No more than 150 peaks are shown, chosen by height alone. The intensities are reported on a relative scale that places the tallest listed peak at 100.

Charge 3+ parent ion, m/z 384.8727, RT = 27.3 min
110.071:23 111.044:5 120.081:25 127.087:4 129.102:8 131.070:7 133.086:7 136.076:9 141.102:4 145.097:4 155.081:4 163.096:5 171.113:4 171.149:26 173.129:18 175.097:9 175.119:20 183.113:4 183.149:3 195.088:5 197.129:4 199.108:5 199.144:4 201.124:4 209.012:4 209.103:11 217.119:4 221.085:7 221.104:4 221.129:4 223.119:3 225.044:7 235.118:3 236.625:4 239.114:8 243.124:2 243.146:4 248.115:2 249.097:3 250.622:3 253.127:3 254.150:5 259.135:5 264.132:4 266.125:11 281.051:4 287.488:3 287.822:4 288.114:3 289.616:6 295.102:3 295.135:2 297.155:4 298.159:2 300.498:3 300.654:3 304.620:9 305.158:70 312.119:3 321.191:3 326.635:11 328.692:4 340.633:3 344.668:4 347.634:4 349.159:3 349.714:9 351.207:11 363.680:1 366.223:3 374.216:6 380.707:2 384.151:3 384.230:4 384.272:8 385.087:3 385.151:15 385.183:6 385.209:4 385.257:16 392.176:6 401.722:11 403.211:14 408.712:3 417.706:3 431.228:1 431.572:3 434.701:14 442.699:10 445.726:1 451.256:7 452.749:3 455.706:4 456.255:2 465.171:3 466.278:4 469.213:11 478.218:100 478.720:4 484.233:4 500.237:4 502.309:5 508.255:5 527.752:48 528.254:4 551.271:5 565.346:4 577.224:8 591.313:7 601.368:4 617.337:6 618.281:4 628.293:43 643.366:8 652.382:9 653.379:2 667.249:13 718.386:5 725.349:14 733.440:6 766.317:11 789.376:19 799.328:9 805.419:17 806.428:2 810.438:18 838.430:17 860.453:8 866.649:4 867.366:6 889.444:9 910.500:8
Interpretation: FTVSTDKAQR
Confidence: strong, 90%
Molecular formula: C49H81N15O17; Monoisotopic mass: 1151.5935 Da; Matched intensity: 10%; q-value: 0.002; Source protein: 3 beta-hydroxysteroid dehydrogenase type 7 (HSD3B7, Q9H2F3); Protein positions: 331-340; Species: Homo sapiens; Measured neutral mass: 1151.596 Da
Interpreted peaks:
120.081,imm F
175.119,y1
221.129,a2
243.146,y4-17^2
374.216,y3
403.211,y7^2
452.749,y8^2
502.309,y4
617.337,y5
718.386,y6
805.419,y7
806.428,y7 13C

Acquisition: The sample analysed here came from Homo sapiens. The sample: material: primary tumor tissue (colon); clinical group: colorectal adenocarcinoma; extract: HLA class I peptides (W6/32 immunoprecipitation). Enzyme: none (no digestion step). Instrument = Orbitrap Ascend.